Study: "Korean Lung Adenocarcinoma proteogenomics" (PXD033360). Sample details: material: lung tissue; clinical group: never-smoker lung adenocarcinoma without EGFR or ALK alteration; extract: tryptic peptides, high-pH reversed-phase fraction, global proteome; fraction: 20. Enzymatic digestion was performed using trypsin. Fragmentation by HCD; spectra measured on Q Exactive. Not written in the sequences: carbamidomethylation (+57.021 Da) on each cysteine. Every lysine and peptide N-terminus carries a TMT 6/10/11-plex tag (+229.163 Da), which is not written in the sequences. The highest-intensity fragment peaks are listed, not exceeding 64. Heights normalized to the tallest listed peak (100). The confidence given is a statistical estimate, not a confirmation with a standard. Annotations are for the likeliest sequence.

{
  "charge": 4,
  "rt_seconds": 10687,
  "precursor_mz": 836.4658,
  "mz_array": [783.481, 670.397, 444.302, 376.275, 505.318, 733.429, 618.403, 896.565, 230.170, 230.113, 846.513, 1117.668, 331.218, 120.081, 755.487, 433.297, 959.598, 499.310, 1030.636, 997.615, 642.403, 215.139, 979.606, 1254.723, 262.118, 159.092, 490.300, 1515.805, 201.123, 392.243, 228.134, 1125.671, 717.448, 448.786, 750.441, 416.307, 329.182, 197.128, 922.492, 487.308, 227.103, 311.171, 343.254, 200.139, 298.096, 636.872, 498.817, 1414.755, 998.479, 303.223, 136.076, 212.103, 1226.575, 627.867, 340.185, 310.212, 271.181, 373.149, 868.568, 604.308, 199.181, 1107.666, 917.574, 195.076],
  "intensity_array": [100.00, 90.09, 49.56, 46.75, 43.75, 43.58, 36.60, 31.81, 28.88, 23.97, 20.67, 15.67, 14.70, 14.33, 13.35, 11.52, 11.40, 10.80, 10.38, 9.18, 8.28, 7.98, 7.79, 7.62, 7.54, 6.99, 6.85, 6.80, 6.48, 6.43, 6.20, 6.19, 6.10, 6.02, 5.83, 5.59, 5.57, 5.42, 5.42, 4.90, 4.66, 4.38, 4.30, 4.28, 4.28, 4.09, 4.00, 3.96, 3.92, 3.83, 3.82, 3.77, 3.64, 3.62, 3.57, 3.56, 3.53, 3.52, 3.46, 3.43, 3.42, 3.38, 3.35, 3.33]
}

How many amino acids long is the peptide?
25 amino acid residues.

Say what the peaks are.
376.275 is y1; 505.318 is y2; 618.403 is y3; 733.429 is y4; 846.513 is y5; 959.598 is y6; 1030.636 is y7; 1117.668 is y8; 1254.723 is y9; 627.867 is y9^2; 1414.755 is y10; 1515.805 is y11; 922.492 is y14^2; 331.218 is b1; 444.302 is b2; 670.397 is b4; 783.481 is b5; 896.565 is b6; 997.615 is b7; 1125.671 is b8; 487.308 is y2-H2O; 979.606 is b7-H2O; 1107.666 is b8-H2O; 303.223 is a1; 416.307 is a2; 642.403 is a4; 755.487 is a5; 868.568 is a6; 197.128 is int(IT-H2O); 200.139 is int(NL-CO); 201.123 is int(VT); 212.103 is int(TQ-H2O); 215.139 is int(IT); 227.103 is int(PE); 228.134 is int(NL); 230.113 is int(TQ); 262.118 is int(FN); 298.096 is int(CH); 311.171 is int(NLT-H2O); 329.182 is int(NLT); 340.185 is int(LPE); 120.081 is Imm-F; 230.170 is cleaved tag

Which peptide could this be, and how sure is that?
TLPELITQFNLTQVTCHSALLDLEK
Certainty: 0.99
Runners-up: nothing close

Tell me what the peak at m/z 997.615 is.
That's b7 at m/z 997.615, in other words the first 7 residues (TLPELIT), charge 1+.

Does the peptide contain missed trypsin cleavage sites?
Count: 0.

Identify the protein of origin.
Nondiscriminating glutamyl-tRNA synthetase EARS2, mitochondrial (EARS2, Q5JPH6), residues 326 to 350.